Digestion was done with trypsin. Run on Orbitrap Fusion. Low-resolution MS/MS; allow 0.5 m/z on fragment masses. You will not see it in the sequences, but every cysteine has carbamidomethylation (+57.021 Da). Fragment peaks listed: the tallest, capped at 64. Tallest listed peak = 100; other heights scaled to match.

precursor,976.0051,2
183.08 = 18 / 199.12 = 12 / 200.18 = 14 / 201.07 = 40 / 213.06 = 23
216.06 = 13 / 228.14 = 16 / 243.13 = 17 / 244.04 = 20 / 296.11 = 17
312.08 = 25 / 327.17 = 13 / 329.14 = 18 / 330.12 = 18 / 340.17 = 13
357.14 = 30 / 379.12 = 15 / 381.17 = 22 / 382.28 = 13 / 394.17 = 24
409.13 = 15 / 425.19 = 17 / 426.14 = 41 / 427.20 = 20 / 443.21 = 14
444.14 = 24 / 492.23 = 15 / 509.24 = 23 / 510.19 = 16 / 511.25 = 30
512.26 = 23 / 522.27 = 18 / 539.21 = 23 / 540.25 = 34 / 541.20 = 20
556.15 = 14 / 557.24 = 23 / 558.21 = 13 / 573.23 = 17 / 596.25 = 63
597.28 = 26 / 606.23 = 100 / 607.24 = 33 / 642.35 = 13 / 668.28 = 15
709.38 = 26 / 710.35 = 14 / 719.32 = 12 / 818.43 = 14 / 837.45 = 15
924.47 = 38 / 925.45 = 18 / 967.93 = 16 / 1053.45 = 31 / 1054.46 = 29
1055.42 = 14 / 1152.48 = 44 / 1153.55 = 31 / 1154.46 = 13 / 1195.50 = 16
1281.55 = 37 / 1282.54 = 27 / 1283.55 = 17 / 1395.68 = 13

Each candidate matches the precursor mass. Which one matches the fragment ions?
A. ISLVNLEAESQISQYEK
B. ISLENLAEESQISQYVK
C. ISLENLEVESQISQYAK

Best fit: C
The matched b and y ions number 3 for A, 7 for B and 12 for C.

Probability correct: 0.99
Annotated peaks:
y5: 596.25
y10: 1152.48
b2: 201.07
y8: 924.47
y11: 1281.55
b5-NH3: 540.25
y9: 1053.45
y10 13C: 1153.55
y11 13C: 1282.54
y6: 709.38
y5 13C: 597.28
y4: 509.24
b5: 557.24
b5-H2O: 539.21
y3: 381.17
y8 13C: 925.45
b2-H2O: 183.08
b4-H2O: 425.19
b3-H2O: 296.11
y7: 837.45
y4-NH3: 492.23
y2-H2O: 200.18
y6 13C: 710.35
b4: 443.21
a6: 642.35